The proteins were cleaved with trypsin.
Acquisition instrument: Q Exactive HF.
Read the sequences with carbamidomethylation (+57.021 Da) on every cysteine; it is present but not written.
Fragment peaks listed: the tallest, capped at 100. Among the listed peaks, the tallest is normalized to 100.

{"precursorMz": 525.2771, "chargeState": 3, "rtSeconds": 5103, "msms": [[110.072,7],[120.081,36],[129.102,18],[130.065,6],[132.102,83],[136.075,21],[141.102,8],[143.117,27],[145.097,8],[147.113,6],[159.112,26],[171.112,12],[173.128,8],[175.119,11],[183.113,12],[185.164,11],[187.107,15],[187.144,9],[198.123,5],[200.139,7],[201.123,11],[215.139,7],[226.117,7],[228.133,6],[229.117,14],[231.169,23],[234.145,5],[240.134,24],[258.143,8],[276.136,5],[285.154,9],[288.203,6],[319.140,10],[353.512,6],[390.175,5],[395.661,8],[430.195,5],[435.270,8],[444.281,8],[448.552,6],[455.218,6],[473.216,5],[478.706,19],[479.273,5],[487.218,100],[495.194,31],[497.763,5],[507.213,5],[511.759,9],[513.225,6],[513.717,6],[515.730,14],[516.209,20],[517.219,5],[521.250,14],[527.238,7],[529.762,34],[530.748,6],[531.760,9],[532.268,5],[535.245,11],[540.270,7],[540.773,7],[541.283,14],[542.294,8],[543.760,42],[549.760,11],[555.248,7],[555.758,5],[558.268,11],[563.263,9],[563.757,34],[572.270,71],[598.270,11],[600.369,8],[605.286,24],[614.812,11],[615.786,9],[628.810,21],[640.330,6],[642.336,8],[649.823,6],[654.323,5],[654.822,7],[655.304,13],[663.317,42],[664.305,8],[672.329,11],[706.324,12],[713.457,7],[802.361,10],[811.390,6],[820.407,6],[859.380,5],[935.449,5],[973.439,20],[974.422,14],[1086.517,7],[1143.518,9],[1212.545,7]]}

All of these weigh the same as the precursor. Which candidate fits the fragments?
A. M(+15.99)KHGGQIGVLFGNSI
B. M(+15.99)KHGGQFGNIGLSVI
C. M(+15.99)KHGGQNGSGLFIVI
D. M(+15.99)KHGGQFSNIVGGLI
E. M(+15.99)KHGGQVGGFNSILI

Candidate B: M(+15.99)KHGGQFGNIGLSVI.

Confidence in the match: almost certain, 99%
Matched peaks: {"y1 +I": 132.10, "y2 +V": 231.17, "b2 +M(+15.99)K": 276.14, "b5 +HGG": 527.24, "b6 +Q": 655.30, "b7 +F": 802.36, "b8 +G": 859.38, "b8^2": 430.20, "b9 +N": 973.44, "b9^2": 487.22, "b10 +I": 1086.52, "b10^2": 543.76, "b11 +G": 1143.52, "b11^2": 572.27, "b12^2 +L": 628.81, "b13^2 +S": 672.33, "b9-17^2": 478.71, "b10-17^2": 535.25, "b11-18^2": 563.26, "b11-17^2": 563.76, "b13-18^2": 663.32, "IG-28 internal": 143.12, "SV-28 internal": 159.11, "IG internal": 171.11, "LS-28 internal": 173.13, "LS-18 internal": 183.11, "SV internal": 187.11, "NI-28 internal": 200.14, "LS internal": 201.12, "NI internal": 228.13, "GLS-18 internal": 240.13, "GLS internal": 258.14, "GNI internal": 285.15, "FGN internal": 319.14, "GGQF internal": 390.18, "imm(H)": 110.07, "imm(F)": 120.08}